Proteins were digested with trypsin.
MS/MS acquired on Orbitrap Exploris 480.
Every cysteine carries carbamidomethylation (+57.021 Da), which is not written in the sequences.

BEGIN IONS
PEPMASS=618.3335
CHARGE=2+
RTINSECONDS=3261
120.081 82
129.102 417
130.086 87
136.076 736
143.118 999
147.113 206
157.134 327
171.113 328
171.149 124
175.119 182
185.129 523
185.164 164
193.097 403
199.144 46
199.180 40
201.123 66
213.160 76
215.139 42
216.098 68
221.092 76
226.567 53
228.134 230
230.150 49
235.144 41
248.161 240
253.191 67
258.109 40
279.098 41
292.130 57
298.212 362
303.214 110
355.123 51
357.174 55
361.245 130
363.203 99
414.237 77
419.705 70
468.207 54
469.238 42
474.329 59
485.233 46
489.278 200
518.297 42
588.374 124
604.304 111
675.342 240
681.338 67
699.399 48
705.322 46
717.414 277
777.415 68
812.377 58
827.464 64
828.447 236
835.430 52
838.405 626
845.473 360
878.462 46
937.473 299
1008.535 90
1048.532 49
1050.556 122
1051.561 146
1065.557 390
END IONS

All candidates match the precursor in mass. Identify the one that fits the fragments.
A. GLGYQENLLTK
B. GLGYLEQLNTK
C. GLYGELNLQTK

Which one? A, GLGYQENLLTK.

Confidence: 99%
Peaks accounted for: [(143.118, "a2"), (136.076, "immonium Y"), (129.102, "y1-H2O"), (193.097, "int. GY-CO"), (1065.557, "y9"), (845.473, "y7"), (171.113, "b2"), (717.414, "y6"), (248.161, "y2"), (828.447, "y7-NH3"), (228.134, "b3"), (147.113, "y1"), (361.245, "y3"), (588.374, "y5"), (1008.535, "y8"), (130.086, "y1-NH3"), (414.237, "y7-H2O++"), (221.092, "int. GY"), (827.464, "y7-H2O"), (474.329, "y4"), (292.130, "int. YQ"), (230.150, "y2-H2O"), (1048.532, "y9-NH3"), (699.399, "y6-H2O"), (485.233, "int. QENL"), (215.139, "int. LT"), (258.109, "int. QE")]